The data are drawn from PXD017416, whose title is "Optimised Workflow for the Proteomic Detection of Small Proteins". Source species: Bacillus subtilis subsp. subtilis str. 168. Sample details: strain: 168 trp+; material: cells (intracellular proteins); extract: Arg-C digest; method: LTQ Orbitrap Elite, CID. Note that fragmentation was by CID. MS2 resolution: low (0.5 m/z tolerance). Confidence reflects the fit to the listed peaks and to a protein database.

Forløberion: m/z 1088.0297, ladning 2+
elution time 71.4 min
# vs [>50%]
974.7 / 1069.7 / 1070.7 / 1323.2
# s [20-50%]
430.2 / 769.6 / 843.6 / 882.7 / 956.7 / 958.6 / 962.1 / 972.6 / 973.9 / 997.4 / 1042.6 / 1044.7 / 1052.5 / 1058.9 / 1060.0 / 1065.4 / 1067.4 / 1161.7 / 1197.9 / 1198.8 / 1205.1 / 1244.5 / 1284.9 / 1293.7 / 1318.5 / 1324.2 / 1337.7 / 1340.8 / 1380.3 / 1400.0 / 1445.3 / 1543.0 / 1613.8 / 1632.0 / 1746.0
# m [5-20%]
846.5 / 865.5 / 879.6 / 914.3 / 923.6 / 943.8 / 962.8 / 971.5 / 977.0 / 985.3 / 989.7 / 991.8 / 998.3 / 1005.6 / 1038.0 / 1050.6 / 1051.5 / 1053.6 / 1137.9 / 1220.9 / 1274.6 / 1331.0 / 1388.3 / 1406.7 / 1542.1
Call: TAISLLGLLDSEADTMNPEAN (0.80)
Identified fragments:
b(17) 1746.0
b(14) 1400.0
b(9) 882.7
b(16) 1632.0
y(4) 430.2
y(12) 1293.7
b(16)-H2O 1613.8
b(13) 1284.9
b(8) 769.6
y(13) 1406.7